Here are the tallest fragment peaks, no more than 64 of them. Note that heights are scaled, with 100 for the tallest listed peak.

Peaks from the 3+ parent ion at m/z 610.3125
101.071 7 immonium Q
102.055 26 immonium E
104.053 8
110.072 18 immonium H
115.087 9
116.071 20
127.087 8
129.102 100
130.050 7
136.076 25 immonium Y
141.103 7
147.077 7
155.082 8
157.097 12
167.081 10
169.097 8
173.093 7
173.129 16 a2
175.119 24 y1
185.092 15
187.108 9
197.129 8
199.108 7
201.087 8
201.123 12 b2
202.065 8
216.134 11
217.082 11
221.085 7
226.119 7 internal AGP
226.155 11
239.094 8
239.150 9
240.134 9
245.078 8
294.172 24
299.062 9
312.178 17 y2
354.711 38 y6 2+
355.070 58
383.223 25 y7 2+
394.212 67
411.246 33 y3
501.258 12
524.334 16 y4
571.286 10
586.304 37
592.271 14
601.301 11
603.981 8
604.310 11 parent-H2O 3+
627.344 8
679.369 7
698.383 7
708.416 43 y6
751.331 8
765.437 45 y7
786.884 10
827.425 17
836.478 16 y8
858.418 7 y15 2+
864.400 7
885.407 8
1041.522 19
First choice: ISKQEYDEAGPSIVHR
Assignment confidence: 0.99
Modified residues: none | Matched intensity: 36% | Bond coverage: 9 of 15 | Source protein: Skeletal muscle alpha-actin (Q6TKP3) | Precursor neutral mass: 1827.916 Da | Residues whose order the peaks leave open: K3-E8, P11-S12

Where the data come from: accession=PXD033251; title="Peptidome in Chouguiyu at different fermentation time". Sample: Siniperca chuatsi. The sample: material: fermented fish (Chouguiyu); treatment: spontaneous fermentation; time: 8 days fermentation; extract: peptide extract (0.01 M HCl, ethanol deproteinised). Digestion enzyme: none used. Run on Q Exactive HF, fragmented with HCD.